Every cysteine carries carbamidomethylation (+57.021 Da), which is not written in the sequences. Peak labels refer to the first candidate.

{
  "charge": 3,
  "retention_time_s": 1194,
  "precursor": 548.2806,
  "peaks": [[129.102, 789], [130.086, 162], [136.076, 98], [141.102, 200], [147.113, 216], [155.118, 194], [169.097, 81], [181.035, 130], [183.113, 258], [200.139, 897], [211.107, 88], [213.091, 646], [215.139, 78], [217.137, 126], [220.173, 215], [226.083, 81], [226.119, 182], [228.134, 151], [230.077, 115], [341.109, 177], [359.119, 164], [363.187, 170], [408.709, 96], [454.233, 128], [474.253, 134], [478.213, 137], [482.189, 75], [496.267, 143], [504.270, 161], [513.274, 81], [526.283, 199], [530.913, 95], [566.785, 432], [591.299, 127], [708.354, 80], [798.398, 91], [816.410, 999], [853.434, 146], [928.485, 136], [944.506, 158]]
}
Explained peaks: {"y1 +K": 147.113, "y3 +SE": 363.187, "y4 +D": 478.213, "y5 +I": 591.299, "y7 +PQ": 816.410, "y7 2+": 408.709, "y8 +K": 944.506, "y12 2+": 708.354, "b2 +NL": 228.134, "y1-H2O": 129.102, "y1-NH3": 130.086, "y7-H2O": 798.398, "b2-NH3": 211.107, "b8-NH3 2+": 454.233, "a2": 200.139, "int(PQ)": 226.119, "int(ND)": 230.077, "int(END-H2O)": 341.109, "int(END)": 359.119}
Best hit: NLENDLKPQIDSEK
Posterior probability: 99%
PTMs: none | Formula: C69H115N19O27 | Calculated monoisotopic mass: 1641.8210 Da | Intensity explained: 57% | Cleavages seen: 7 of 13 | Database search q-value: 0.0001 | Protein: Uncharacterized protein YKL063C (YKL063C, P35725) | Protein's organism: Saccharomyces cerevisiae | Measured neutral mass: 1641.820 Da | Stretches of unproven order: N1-L2, E3-L6, P8-Q9, S12-E13

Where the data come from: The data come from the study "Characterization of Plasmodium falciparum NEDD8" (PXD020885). The sample comes from Saccharomyces cerevisiae. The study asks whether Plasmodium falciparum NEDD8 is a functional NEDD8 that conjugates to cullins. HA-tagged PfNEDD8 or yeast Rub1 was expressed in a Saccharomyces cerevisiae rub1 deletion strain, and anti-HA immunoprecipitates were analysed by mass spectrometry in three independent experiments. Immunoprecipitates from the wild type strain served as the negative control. Digest: trypsin. The instrument in this experiment was Q Exactive HF; ions were fragmented by HCD.